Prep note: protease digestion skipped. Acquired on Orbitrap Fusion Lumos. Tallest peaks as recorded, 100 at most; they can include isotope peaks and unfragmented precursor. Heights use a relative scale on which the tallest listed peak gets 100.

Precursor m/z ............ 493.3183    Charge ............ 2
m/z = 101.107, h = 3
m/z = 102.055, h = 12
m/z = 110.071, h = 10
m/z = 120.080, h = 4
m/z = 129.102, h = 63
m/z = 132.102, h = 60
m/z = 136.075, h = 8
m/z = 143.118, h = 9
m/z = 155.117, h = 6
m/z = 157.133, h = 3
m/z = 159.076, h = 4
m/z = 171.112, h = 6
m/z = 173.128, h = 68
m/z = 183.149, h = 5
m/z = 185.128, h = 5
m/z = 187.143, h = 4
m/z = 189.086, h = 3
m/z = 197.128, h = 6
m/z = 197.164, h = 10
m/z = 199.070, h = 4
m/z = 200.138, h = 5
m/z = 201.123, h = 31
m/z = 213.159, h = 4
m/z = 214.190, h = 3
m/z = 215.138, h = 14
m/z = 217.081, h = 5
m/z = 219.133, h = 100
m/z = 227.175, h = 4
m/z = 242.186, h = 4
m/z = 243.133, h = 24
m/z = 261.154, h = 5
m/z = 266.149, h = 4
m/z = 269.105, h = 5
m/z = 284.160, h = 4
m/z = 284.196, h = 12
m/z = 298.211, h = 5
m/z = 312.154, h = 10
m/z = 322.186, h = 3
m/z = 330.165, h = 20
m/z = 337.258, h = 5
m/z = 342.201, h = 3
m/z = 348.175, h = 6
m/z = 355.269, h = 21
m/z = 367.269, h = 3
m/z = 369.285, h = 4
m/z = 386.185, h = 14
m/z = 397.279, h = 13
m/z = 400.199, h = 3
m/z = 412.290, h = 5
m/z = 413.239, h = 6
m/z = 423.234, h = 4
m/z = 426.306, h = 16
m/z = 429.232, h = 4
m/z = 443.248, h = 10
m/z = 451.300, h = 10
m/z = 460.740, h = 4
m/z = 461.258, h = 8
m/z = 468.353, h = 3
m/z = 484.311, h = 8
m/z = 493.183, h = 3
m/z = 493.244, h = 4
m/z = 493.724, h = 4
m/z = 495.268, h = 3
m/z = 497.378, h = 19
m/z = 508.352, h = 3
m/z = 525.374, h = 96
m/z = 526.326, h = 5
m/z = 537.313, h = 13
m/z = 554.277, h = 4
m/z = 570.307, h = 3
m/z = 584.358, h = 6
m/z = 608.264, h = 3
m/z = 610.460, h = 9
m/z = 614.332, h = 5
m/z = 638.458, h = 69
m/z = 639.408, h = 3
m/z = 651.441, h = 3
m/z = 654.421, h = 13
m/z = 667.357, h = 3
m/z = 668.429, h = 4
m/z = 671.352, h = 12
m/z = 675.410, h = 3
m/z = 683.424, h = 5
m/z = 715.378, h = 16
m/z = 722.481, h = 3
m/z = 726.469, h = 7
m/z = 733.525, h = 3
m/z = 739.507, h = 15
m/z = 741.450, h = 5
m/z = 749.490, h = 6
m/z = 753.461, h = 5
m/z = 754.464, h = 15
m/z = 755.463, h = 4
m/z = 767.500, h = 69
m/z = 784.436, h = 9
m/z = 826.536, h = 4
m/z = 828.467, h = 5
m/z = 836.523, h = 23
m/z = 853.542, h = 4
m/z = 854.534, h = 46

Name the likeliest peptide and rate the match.
1. KLIAVLESI (prob. 0.99)

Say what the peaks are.
132.102 [y1 +I], 219.133 [y2 +S], 348.175 [y3 +E], 461.258 [y4 +L], 242.186 [b2 +KL], 355.269 [b3 +I], 426.306 [b4 +A], 525.374 [b5 +V], 638.458 [b6 +L], 767.500 [b7 +E], 854.534 [b8 +S], 201.123 [y2-18], 330.165 [y3-18], 443.248 [y4-18], 337.258 [b3-18], 508.352 [b5-17], 749.490 [b7-18], 836.523 [b8-18], 101.107 [a1], 214.190 [a2], 497.378 [a5], 610.460 [a6], 739.507 [a7], 826.536 [a8], 484.311 [precursor-18^2], 143.118 [int. AV-28], 157.133 [int. IA-28], 171.112 [int. AV], 185.128 [int. IA], 189.086 [int. ES-28], 199.070 [int. ES-18], 213.159 [int. VL], 215.138 [int. LE-28], 217.081 [int. ES], 227.175 [int. LI], 243.133 [int. LE], 284.196 [int. IAV], 298.211 [int. LIA], 342.201 [int. VLE], 397.279 [int. LIAV], 413.239 [int. AVLE], 429.232 [int. VLES], 102.055 [Imm-E]

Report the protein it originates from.
E3 ubiquitin-protein ligase HECTD1 (HECTD1, Q9ULT8, Homo sapiens), residues 967 to 975.

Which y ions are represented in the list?
y1, y2, y3 and y4.

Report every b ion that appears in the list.
b2, b3, b4, b5, b6, b7 and b8.